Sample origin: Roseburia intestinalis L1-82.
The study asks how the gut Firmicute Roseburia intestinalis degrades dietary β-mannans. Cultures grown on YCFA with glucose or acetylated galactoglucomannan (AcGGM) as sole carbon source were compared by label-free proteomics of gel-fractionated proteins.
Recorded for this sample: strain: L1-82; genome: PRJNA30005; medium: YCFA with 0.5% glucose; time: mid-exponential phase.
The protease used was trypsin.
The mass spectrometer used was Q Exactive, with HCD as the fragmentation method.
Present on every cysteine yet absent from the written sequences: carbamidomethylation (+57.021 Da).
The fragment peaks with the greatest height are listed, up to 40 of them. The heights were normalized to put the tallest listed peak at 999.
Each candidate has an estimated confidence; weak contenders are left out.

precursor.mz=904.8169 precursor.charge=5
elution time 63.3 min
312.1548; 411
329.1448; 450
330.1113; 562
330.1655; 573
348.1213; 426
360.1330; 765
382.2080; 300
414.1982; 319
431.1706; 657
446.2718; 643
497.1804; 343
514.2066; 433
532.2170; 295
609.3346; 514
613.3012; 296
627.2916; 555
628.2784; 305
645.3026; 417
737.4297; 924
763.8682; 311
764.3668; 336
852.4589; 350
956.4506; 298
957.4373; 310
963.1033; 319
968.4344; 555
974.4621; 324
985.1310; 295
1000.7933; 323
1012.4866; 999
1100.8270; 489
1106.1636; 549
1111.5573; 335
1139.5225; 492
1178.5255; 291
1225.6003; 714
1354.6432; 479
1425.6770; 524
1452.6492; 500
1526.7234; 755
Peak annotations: [(446.27, "y4+"), (609.33, "y5+ +Y"), (737.43, "y6+ +K"), (852.46, "y7+ +D"), (1012.49, "y8+ +C"), (1111.56, "y9+ +V"), (1225.60, "y10+ +N"), (613.30, "y10++"), (1354.64, "y11+ +E"), (1425.68, "y12+ +A"), (1526.72, "y13+ +T"), (763.87, "y13++"), (968.43, "y24+++"), (1106.16, "y28+++"), (360.13, "b3+ +MNN"), (431.17, "b4+ +A"), (532.22, "b5+ +T"), (645.30, "b6+ +I"), (974.46, "b9+ +IDT"), (514.21, "b5-H2O+"), (627.29, "b6-H2O+"), (628.28, "b6-NH3+"), (956.45, "b9-H2O+"), (957.44, "b9-NH3+"), (312.15, "IDT-H2O internal"), (329.14, "VND internal"), (330.11, "DTM-H2O internal"), (330.17, "IDT internal"), (348.12, "DTM internal"), (414.20, "NDAL internal"), (764.37, "y13++ 13C")]
Likeliest peptide: MNNATIIDTMVNDALTDAFNHYHM[+15.9949]MITAENVCDKYGITR - 45%; else MNNATIIDTMVNDALTDAFNHYHMM[+15.9949]ITAENVCDKYGITR - 35%; else MNNATIIDTM[+15.9949]VNDALTDAFNHYHMMITAENVCDKYGITR - 5%
The doubt is over which residue is modified.
Observed mass: 4519.048 Da